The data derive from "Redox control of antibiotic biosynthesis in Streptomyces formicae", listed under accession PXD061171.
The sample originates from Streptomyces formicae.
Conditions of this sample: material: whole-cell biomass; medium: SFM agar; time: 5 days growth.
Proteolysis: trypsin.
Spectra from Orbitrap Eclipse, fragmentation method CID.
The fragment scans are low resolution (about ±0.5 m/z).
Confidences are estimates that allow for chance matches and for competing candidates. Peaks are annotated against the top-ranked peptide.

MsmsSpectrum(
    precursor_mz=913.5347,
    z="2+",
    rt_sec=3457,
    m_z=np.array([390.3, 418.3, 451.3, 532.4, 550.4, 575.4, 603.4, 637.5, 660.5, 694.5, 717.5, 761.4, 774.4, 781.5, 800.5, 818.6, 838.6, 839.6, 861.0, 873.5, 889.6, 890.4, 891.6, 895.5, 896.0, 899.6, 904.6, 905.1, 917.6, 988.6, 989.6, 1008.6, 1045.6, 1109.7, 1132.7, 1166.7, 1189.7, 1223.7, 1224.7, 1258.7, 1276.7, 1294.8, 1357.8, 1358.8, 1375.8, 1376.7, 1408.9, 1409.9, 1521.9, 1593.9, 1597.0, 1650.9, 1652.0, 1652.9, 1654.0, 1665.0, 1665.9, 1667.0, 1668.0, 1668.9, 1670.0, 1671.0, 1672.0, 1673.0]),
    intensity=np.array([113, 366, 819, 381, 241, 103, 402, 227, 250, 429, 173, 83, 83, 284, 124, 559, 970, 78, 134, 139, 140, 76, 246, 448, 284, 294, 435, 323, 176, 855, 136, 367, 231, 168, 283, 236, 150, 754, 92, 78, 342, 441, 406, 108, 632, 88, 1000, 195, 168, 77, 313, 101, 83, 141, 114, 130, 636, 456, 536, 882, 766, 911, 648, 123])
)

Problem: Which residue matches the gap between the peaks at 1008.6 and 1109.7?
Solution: Subtraction gives 101.1, which matches the residue mass of threonine (T) (101.0).

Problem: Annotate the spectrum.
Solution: 451.3 is y1 +K(+304.21); 550.4 is y2 +V; 637.5 is y3 +S; 694.5 is y4 +G; 781.5 is y5 +S; 838.6 is y6 +G; 1008.6 is y8 +VA; 1109.7 is y9 +T; 1166.7 is y10 +G; 1223.7 is y11 +G; 1294.8 is y12 +A; 1408.9 is y13 +N; 418.3 is b1 +(+304.21)-L; 532.4 is b2 +N; 603.4 is b3 +A; 660.5 is b4 +G; 717.5 is b5 +G; 818.6 is b6 +T; 917.6 is b7 +V; 988.6 is b8 +A; 1045.6 is b9 +G; 1132.7 is b10 +S; 1189.7 is b11 +G; 1276.7 is b12 +S; 1375.8 is b13 +V; 891.6 is y7-H2O; 800.5 is b6-H2O; 899.6 is b7-H2O; 1258.7 is b12-H2O; 390.3 is a1; 575.4 is a3; 889.6 is a7; 904.6 is precursor-H2O++; 839.6 is y6 isotope; 989.6 is b8 isotope; 1224.7 is y11 isotope; 1376.7 is b13 isotope; 1409.9 is y13 isotope

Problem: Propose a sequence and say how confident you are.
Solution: (+304.21)-LNAGGTVAGSGSVK(+304.21) (0.99)

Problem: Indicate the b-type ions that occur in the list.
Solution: b1, b2, b3, b4, b5, b6, b7, b8, b9, b10, b11, b12 and b13.

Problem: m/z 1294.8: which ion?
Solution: The ion observed at m/z 1294.8 is y12. It represents the last 12 residues (AGGTVAGSGSVK), charge 1+.

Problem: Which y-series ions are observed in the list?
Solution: y1, y2, y3, y4, y5, y6, y8, y9, y10, y11, y12 and y13.